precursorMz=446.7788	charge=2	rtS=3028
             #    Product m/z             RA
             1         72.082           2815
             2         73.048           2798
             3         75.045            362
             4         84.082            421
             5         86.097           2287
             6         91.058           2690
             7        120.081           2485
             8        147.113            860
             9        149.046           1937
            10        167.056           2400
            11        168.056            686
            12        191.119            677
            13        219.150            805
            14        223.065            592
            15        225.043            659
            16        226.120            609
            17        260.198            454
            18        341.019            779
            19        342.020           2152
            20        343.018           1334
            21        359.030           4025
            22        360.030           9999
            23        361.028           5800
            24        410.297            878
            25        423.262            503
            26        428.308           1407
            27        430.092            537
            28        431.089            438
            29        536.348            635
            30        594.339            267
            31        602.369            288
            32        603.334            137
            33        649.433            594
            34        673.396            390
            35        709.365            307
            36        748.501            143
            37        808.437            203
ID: GSVIIYIK - 0.99
Mods: none | Chemical formula: C43H73N9O11 | Theoretical neutral mass: 891.5430 Da | Matched intensity: 17% | Backbone bonds with an ion: 6 of 7 | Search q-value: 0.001 | Protein: Serine-repeat antigen protein 6 (SERA6, Q9TY96) | Observed mass: 891.543 Da | Order not fixed by the main ion series: G1-S2
Marked peaks: imm(V) (72.082), imm(K-NH3) (84.082), imm(L/I) (86.097), y1 (147.113), b3-H2O (226.120), y2 (260.198), y3 (423.262), y4 (536.348), y5 (649.433), y6 (748.501)

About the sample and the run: Sample organism: Plasmodium falciparum 3D7. Experimental condition: strain: 3D7. Proteins were cut into peptides with trypsin. Fragmentation by HCD; spectra measured on Q Exactive HF-X.